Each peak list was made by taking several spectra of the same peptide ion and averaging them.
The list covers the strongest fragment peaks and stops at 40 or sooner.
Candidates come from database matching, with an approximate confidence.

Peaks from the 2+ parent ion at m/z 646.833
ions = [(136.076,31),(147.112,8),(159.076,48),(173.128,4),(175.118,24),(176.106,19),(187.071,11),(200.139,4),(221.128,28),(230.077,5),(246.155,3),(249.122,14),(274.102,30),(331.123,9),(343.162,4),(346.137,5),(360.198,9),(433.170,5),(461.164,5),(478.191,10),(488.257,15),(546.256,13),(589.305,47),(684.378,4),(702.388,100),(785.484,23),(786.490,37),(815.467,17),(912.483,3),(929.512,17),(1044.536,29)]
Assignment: FTDNILTQNAR
How sure: very strong, 99%
Modified residues: none
Chemical formula: C55H89N17O19
Monoisotopic mass: 1291.6521 Da
Explained intensity: 60%
Backbone bonds with an ion: 9 of 10
Organism: Escherichia coli
Identified fragments:
175.118 → y1
246.155 → y2
360.198 → y3
488.257 → y4
589.305 → y5
702.388 → y6
815.467 → y7
929.512 → y8
1044.536 → y9
249.122 → b2
478.191 → b4
684.378 → y6-H2O
912.483 → y8-NH3
346.137 → b3-H2O
461.164 → b4-NH3
221.128 → a2
230.077 → int. DN
331.123 → int. TDN
343.162 → int. DNI

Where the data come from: Sample: Escherichia coli. Fragmentation was carried out by HCD.